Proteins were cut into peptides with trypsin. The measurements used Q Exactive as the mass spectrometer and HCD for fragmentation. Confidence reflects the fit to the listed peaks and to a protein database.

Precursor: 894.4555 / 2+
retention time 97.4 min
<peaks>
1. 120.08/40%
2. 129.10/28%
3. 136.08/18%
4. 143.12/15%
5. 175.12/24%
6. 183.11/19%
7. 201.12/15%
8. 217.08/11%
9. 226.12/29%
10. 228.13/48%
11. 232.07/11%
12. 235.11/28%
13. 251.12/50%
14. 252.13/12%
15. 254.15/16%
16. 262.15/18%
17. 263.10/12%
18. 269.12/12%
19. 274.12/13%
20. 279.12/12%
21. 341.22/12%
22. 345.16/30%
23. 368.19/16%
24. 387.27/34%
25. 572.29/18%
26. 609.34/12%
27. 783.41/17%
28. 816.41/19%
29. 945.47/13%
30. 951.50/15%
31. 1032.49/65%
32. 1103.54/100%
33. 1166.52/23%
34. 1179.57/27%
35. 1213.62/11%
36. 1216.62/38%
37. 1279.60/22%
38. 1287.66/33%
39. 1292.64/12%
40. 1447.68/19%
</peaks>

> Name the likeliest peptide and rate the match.
AGVLC(+57.02)AIASEENADIVR
Confidence in the match: secure

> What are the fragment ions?
1103.54	y10
1032.49	y9
228.13	b3
1216.62	y11
387.27	y3
1287.66	y12
345.16	internal LC(+57.02)A
175.12	y1
816.41	y7
1447.68	y13
572.29	b6
274.12	internal LC(+57.02)
945.47	y8
341.22	b4
217.08	internal SE
232.07	internal C(+57.02)A